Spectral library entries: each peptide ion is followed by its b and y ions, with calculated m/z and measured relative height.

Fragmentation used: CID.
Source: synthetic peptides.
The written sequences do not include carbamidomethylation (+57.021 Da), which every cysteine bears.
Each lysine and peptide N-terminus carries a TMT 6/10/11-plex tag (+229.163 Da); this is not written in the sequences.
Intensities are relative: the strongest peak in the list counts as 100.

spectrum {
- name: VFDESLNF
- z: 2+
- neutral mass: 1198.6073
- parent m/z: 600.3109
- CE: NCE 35
peak,M/Z,Int.,ion
1,280.129,37,y2
2,329.239,3,b1
3,393.213,3,y3
4,476.307,5,b2
5,480.245,4,y4
6,720.377,19,b4
7,724.315,1,y6
8,807.409,45,b5
9,871.383,1,y7
10,920.493,100,b6
11,1034.536,20,b7
}

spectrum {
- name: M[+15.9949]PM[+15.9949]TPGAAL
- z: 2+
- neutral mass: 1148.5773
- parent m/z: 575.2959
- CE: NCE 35
peak,M/Z,Int.,ion
1,203.139,15,y2
2,377.206,19,b1
3,428.250,92,y5
4,474.258,92,b2
5,529.298,8,y6
6,621.294,8,b3
7,722.341,100,b4
8,773.386,12,y8
9,947.453,54,b7
10,1018.490,4,b8
}

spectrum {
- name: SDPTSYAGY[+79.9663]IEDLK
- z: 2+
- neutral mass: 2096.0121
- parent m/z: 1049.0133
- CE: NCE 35
peak,M/Z,Int.,ion
1,317.202,3,b1
2,376.276,26,y1
3,432.229,96,b2
4,489.360,61,y2
5,529.282,6,b3
6,573.786,2,y7(2+)
7,604.387,13,y3
8,630.330,8,b4
9,690.836,2,y9(2+)
10,717.362,9,b5
11,733.429,10,y4
12,734.352,5,y10(2+)
13,784.876,4,y11(2+)
14,833.402,6,y12(2+)
15,846.513,13,y5
16,880.425,18,b6
17,890.916,9,y13(2+)
18,951.462,34,b7
19,1008.484,100,b8
20,1089.543,5,y6
21,1146.565,18,y7
22,1217.602,20,y8
23,1251.513,9,b9
24,1364.597,4,b10
25,1380.665,13,y9
26,1467.697,10,y10
27,1493.640,10,b11
28,1568.745,13,y11
29,1608.667,36,b12
30,1665.797,75,y12
31,1721.751,10,b13
32,1780.824,2,y13
}

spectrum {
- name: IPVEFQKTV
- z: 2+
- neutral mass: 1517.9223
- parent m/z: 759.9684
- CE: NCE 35
peak,M/Z,Int.,ion
1,343.254,32,b1
2,539.375,2,b3
3,576.392,4,y3
4,588.845,8,y8(2+)
5,650.905,10,b7(2+)
6,668.418,5,b4
7,701.429,9,b8(2+)
8,704.450,3,y4
9,815.486,1,b5
10,851.519,9,y5
11,943.545,2,b6
12,980.561,5,y6
13,1079.630,1,y7
14,1176.683,100,y8
}

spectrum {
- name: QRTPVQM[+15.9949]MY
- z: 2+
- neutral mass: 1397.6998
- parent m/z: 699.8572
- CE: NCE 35
peak,M/Z,Int.,ion
1,470.282,33,b6(2+)
2,543.800,33,b7(2+)
3,609.320,100,b8(2+)
4,811.499,17,b5
5,939.557,17,b6
}

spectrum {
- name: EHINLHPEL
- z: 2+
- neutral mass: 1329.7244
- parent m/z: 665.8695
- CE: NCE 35
peak,M/Z,Int.,ion
1,248.132,3,y4(2+)
2,358.197,43,y3
3,359.213,7,b1
4,361.695,5,y6(2+)
5,418.745,5,b5(2+)
6,487.274,28,b6(2+)
7,495.256,6,y4
8,496.272,5,b2
9,535.801,6,b7(2+)
10,600.322,35,b8(2+)
11,608.340,5,y5
12,609.356,19,b3
13,722.383,3,y6
14,723.399,10,b4
15,835.467,3,y7
16,836.483,32,b5
17,972.526,7,y8
18,973.542,100,b6
}